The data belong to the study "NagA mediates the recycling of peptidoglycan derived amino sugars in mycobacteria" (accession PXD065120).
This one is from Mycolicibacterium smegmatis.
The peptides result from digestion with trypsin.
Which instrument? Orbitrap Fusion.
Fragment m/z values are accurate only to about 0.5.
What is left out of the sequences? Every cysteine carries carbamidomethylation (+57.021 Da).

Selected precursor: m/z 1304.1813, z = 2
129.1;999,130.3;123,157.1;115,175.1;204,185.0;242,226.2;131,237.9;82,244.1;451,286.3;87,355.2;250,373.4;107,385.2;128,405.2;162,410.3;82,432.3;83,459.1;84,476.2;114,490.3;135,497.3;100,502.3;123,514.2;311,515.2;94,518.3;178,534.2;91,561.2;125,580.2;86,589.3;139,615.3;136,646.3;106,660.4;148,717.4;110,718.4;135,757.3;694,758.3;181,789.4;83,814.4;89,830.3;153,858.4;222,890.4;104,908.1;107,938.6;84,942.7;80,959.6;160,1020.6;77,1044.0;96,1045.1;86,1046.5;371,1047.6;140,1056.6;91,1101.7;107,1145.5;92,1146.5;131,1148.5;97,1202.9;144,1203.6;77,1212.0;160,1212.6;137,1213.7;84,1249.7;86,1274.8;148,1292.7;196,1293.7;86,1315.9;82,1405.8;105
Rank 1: AIKPSYGLAEATLFVSTTPSAEEPK
Reliability: 99%
Mods: none
Formula: C118H187N27O39
Monoisotopic mass: 2606.3479 Da
Bonds covered: 17 of 24
Protein: Long-chain-fatty-acid--AMP ligase FadD32 (fadD32, A0R618)
Organism: Mycolicibacterium smegmatis
Neutral mass: 2606.348 Da
Order not shown by the fragments: A1-I2, K3-P4, Y6-G7, A9-E10, P19-A21, P24-K25
Assignments: 129.1 -> y1-18, 757.3 -> y7, 244.1 -> y2, 1046.5 -> y10, 355.2 -> y3-18, 185.0 -> b2, 858.4 -> y8, 1292.7 -> y12, 758.3 -> y7 13C, 959.6 -> y9, 830.3 -> b8, 660.4 -> b6 or y6, 1047.6 -> y10 13C, 226.2 -> y2-18, 502.3 -> y4, 157.1 -> a2, 717.4 -> b7, 1101.7 -> b11, 373.4 -> y3, 1405.8 -> y13, 497.3 -> b5, 1145.5 -> y11, 1293.7 -> y12 13C, 789.4 -> y15^2+, 1315.9 -> b13, 410.3 -> b4